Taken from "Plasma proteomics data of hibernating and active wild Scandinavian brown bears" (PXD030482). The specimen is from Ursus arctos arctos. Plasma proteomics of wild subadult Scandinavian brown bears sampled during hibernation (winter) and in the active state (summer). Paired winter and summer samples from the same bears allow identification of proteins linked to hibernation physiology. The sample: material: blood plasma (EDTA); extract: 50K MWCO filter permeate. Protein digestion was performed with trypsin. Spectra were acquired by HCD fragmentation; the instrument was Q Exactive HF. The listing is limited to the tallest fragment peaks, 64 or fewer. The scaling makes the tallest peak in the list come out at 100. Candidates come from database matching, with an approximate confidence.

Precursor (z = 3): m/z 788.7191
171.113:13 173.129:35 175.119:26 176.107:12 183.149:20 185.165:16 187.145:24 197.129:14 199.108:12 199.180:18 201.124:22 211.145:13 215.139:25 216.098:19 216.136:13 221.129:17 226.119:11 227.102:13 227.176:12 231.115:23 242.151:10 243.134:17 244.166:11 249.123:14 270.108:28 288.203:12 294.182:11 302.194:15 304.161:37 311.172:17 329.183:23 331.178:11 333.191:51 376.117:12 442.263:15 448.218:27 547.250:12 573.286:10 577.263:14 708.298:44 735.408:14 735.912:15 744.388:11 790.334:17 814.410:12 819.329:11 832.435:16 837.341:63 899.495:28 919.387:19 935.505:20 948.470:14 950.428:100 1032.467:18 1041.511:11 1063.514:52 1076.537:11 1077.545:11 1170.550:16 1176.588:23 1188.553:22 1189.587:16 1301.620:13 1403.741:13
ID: ISQLTNM(ox)GPTELLIEMEDWK, 0.99
Modified residues: oxidation on M7
Molecular formula: C103H166N24O35S2
Matched intensity: 57%
Bond coverage: 11 of 19
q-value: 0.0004
Measured neutral mass: 2363.135 Da
Order not fixed by the main ion series: I1-S2, T5-E11, W19-K20
Ion assignments: 950.428 (y7), 837.341 (y6), 1063.514 (y8), 333.191 (y2), 708.298 (y5), 173.129 (a2), 448.218 (y3), 215.139 (int. LT), 187.145 (int. LT-CO), 329.183 (b3), 1176.588 (y9), 201.124 (b2), 1188.553 (b11), 216.098 (y3-NH3++), 199.180 (int. LL-CO), 243.134 (int. EL), 311.172 (b3-H2O), 1170.550 (b11-H2O), 442.263 (b4), 577.263 (y4), 197.129 (int. LT-H2O), 1301.620 (b12), 171.113 (int. PT-CO), 227.176 (int. LL), 199.108 (int. PT), 376.117 (int. MED), 819.329 (y6-H2O), 1041.511 (b10-H2O), 242.151 (int. QL)